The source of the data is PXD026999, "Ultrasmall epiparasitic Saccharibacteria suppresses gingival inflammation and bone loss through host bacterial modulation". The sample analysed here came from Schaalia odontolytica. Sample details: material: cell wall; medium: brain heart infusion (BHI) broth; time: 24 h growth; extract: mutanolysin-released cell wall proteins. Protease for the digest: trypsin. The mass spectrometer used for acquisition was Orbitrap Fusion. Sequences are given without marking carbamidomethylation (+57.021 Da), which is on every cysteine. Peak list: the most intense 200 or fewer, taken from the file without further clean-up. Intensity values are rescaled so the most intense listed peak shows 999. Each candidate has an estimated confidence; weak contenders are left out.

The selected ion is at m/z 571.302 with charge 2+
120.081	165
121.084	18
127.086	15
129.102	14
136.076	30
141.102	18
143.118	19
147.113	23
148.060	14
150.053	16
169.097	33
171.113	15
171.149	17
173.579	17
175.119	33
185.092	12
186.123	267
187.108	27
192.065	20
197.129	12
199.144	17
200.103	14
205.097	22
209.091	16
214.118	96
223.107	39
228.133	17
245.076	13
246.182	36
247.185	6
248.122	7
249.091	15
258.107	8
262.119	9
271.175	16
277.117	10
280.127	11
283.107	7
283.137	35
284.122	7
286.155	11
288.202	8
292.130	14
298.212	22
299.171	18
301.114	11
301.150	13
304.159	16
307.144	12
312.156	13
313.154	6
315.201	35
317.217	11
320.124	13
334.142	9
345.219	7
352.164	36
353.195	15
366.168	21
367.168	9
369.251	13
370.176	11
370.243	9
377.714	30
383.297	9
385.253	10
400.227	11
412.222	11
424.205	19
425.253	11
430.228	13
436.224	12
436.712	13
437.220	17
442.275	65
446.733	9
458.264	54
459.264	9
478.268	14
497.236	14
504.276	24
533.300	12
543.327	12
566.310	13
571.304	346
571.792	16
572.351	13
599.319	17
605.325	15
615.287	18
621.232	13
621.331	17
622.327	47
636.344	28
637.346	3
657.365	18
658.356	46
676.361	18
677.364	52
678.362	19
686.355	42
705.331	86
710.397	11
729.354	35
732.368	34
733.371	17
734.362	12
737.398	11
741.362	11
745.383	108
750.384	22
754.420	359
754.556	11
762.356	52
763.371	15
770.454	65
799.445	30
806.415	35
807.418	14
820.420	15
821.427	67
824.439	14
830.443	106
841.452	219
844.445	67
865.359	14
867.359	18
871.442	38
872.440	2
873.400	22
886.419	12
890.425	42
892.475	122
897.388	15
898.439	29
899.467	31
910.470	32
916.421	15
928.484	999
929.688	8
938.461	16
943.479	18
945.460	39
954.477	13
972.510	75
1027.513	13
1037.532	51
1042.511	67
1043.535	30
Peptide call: NVSSPNTPGLR
Estimated confidence: very strong
Monoisotopic mass: 1140.5887 Da; Explained intensity: 47%; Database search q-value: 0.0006; Specificity: one end was not made by the enzyme; Order not shown by the fragments: N1-V2, P8-G9
Peak assignments: 928.484 (y9); 754.420 (y7); 571.304 (prec(2+)); 186.123 (a2); 841.452 (y8); 214.118 (b2); 442.275 (y4); 283.137 (b3-18); 169.097 (internal VS-18); 175.119 (y1); 910.470 (y9-18); 377.714 (y7(2+)); 187.108 (internal VS); 143.118 (internal GL-28); 657.365 (y6); 271.175 (y2-17); 171.113 (internal GL); 301.150 (b3); 543.327 (y5); 185.092 (internal SP); 425.253 (y4-17); 737.398 (y7-17); 412.222 (y8-18(2+)); 370.176 (b4-18); 288.202 (y2); 284.122 (b3-17)